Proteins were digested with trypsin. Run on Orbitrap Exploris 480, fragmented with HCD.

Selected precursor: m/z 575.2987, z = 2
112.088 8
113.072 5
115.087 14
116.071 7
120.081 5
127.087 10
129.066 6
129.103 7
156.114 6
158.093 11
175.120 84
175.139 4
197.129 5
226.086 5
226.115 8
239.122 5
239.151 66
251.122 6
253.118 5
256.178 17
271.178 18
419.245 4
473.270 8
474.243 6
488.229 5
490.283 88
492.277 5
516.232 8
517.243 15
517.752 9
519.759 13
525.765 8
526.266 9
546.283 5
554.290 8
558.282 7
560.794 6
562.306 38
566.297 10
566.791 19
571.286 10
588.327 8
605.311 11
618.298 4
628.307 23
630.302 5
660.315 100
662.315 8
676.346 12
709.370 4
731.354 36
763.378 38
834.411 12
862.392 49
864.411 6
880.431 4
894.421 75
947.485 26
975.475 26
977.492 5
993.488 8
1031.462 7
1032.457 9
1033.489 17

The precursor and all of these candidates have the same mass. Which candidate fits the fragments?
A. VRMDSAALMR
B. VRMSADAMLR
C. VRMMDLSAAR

B, which is VRMSADAMLR. The counts of b and y ions that match are 10 for A, 13 for B and 6 for C.

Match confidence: 0.99
Peak labels: y1 +R at 175.120, y3 +ML at 419.245, y4 +A at 490.283, y5 +D at 605.311, y6 +A at 676.346, y7 +S at 763.378, y8 +M at 894.421, y9(2+) +R at 525.765, b2 +VR at 256.178, b6 at 660.315, b7 +A at 731.354, b8 +M at 862.392, b9 +L at 975.475, y1-17 at 158.093, y2-17 at 271.178, y9-17 at 1033.489, b2-17 at 239.151, a9 at 947.485, precursor-18(2+) at 566.297, precursor-17(2+) at 566.791, R-17 immonium at 112.088, y9(2+)+i at 526.266